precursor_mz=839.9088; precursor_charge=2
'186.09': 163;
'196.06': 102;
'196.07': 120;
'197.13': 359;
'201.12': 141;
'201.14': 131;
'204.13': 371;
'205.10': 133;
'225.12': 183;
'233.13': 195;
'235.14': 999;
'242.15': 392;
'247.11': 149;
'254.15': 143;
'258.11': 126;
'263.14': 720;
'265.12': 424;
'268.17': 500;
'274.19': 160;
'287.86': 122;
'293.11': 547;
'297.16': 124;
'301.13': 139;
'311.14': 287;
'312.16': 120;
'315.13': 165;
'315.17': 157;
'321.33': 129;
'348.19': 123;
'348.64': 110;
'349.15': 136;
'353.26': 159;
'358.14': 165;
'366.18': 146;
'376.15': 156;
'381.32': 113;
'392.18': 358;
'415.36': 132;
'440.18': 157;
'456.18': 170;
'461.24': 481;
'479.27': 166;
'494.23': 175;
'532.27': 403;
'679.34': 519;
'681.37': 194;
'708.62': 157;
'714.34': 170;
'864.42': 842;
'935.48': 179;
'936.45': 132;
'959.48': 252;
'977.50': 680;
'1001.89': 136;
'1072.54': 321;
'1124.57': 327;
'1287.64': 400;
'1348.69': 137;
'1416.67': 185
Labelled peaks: [(235.14, "a2"), (864.42, "y9"), (263.14, "b2"), (977.50, "y10"), (293.11, "internal YE"), (679.34, "y7"), (461.24, "y5"), (265.12, "internal YE-CO"), (532.27, "y6"), (1287.64, "y12"), (204.13, "y2"), (392.18, "b3"), (1124.57, "y11"), (311.14, "internal YF"), (1416.67, "y13"), (456.18, "internal YEY"), (315.13, "internal GAEG"), (186.09, "internal GQ"), (440.18, "internal EYF"), (315.17, "y3-H2O"), (258.11, "internal GAE")]
Peptide matches:
1. VYEYFLGQFAGAEGK	0.99
Explained intensity: 56%
Bonds covered: 9 of 14
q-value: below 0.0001
Source protein: site-specific DNA-methyltransferase (adenine-specific) (hsdM-1, Q8KEL3)
Observed mass: 1677.803 Da
Order not fixed by the main ion series: V1-Y2, G7-Q8, G11-E13, G14-K15

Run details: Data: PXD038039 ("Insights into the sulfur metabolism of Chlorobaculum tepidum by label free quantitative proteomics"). The material is from Chlorobaculum tepidum TLS. The sample: material: whole cell lysate; time: 20 hours post incubation. The digestion used trypsin. Tandem mass spectra were obtained by HCD.